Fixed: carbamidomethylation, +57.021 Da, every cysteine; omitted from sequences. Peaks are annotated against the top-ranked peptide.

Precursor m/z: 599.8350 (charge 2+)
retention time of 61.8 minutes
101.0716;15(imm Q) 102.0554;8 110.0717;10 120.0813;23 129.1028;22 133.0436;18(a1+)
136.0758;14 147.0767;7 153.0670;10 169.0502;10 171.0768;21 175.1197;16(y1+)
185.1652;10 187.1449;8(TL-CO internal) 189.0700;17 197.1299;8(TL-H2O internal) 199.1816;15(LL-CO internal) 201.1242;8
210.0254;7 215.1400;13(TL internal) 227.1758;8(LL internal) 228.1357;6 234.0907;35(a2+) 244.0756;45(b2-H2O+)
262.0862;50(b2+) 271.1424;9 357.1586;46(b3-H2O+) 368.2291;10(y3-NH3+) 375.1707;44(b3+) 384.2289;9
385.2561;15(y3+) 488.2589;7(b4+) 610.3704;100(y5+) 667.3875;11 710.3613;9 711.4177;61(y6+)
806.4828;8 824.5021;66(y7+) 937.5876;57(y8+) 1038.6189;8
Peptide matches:
1) CTLLTPQPLR | very high, 99%
Molecular formula: C52H91N15O15S
Backbone bonds with an ion: 6 of 9
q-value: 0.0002
Observed mass: 1197.655 Da

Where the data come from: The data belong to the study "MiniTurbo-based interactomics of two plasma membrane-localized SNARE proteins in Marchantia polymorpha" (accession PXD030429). Organism: Marchantia polymorpha. The study sets up miniTurbo-based proximity biotin labelling in the liverwort Marchantia polymorpha, using the plasma membrane SNARE proteins MpSYP12A and MpSYP13B as baits. Streptavidin pulldowns are compared with a Myc co-immunoprecipitation approach to identify candidate interactors of each SNARE. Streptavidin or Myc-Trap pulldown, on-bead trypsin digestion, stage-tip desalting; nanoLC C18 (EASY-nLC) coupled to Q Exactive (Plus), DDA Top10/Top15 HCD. Protease used: trypsin. Mass spectrometer Q Exactive, fragmentation HCD.